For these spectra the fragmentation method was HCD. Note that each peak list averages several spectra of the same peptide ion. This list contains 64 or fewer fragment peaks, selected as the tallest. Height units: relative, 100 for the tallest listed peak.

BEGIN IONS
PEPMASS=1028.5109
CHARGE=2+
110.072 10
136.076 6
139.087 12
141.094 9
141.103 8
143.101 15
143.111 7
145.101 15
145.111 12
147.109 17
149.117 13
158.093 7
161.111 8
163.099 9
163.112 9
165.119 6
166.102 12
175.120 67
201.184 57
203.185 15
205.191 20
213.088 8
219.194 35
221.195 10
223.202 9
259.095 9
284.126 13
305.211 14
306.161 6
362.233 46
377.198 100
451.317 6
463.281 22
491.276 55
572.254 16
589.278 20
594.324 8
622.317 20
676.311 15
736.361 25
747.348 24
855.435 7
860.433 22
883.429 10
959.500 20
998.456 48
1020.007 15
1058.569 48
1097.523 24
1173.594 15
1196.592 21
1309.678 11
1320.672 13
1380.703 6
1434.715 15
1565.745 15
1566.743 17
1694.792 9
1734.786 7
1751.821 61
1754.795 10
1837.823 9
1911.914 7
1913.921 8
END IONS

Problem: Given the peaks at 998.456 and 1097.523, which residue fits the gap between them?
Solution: The match is valine (V): gap 99.067, residue mass 99.068.

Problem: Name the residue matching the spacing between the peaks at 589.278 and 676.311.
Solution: The gap comes to 87.033. The residue that fits is serine (S), residue mass 87.032.

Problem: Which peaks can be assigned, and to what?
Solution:
175.120  y1
306.161  y2
377.198  y3
589.278  y5
676.311  y6
747.348  y7
860.433  y8
959.500  y9
1058.569  y10
1173.594  y11
1320.672  y12
1434.715  y13
1565.745  y14
1694.792  y15
362.233  b1
491.276  b2
622.317  b3
736.361  b4
883.429  b5
998.456  b6
1097.523  b7
1196.592  b8
1309.678  b9
1380.703  b10
158.093  y1-NH3
572.254  y5-NH3
463.281  a2
594.324  a3
855.435  a5
1020.007  precursor-NH3 2+
213.088  internal PD
284.126  internal PDA
305.211  cleaved tag
1566.743  y14 isotope

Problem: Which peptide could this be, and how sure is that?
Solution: [iTRAQ8plex]-GEMNFDVVIASPDAMR
Conf.: almost certain, 99%

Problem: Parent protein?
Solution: Large ribosomal subunit protein uL1 (rplA, P0A7L0), residues 107 to 122.

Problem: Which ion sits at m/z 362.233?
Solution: That peak, m/z 362.233, is b1: the first residue (G), charge 1+.

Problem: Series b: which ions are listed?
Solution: b1, b2, b3, b4, b5, b6, b7, b8, b9 and b10.

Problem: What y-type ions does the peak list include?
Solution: y1, y2, y3, y5, y6, y7, y8, y9, y10, y11, y12, y13, y14 and y15.